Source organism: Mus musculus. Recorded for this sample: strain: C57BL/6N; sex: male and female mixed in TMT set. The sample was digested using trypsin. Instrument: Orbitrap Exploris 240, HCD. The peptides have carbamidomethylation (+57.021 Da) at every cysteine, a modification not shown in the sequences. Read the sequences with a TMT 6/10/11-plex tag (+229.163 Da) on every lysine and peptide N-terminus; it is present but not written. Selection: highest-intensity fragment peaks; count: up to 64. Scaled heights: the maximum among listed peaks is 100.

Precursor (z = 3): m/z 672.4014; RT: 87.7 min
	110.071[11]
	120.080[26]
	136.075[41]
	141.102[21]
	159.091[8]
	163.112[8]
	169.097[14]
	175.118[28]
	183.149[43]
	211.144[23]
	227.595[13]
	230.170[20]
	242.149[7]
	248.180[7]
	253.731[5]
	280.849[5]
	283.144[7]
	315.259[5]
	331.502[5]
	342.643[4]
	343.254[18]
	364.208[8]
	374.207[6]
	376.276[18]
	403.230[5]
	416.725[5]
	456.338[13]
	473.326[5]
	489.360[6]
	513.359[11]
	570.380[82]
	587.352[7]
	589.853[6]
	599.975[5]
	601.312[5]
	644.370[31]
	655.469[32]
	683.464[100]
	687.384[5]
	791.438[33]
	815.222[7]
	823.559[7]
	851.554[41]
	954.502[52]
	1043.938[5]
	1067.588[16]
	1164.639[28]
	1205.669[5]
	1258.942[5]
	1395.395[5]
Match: ILGGIPAPIYFGALIDR (prob. 0.99)
Modified residues: only the fixed ones
Error: +0.3 ppm
Source protein: Solute carrier organic anion transporter family member 1A4 (Slco1a4, Q9EP96)
Residues: 557-573
Taxon: Mus musculus
Neutral mass: 2014.182 Da
Peaks accounted for: immonium F = 120.08, immonium Y = 136.08, int. PA-CO = 141.10, int. PA = 169.10, y(1) = 175.12, int. IP-CO = 183.15, int. IP = 211.14, whole tag = 230.17, int. GAL = 242.15, a(1) = 315.26, b(1) = 343.25, int. PIY = 374.21, y(3) = 403.23, b(2) = 456.34, b(3) = 513.36, b(4) = 570.38, y(5) = 587.35, y(6) = 644.37, a(5) = 655.47, b(5) = 683.46, y(7) = 791.44, a(7) = 823.56, b(7) = 851.55, y(8) = 954.50, y(9) = 1067.59, y(10) = 1164.64